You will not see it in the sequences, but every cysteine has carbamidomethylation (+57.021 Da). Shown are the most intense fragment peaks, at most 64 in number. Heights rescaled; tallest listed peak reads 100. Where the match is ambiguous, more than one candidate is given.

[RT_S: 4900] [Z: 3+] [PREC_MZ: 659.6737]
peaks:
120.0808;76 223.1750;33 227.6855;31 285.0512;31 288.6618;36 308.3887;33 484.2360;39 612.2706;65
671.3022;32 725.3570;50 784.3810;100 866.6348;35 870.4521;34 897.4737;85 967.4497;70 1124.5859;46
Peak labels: imm(F) at 120.0808; b8²⁺ at 484.2360; b5 at 612.2706; y5 at 671.3022; b6 at 725.3570; y6 at 784.3810; y7 at 897.4737; b8 at 967.4497; y9 at 1124.5859
First choice: DRNPELQNLLLDDFFK - very likely, 90%
Mods: none
Intensity explained: 71%
Bonds covered: 7 of 15
Precursor neutral mass: 1975.999 Da

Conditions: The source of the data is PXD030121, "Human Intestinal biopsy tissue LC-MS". Sampled organism(s): Homo sapiens. Sample conditions: material: colon biopsy tissue; clinical group: severe ulcerative colitis; treatment: none (no infliximab history). The proteins were cleaved with trypsin. Peptides were fragmented with HCD and the spectra were recorded on Orbitrap Exploris 480.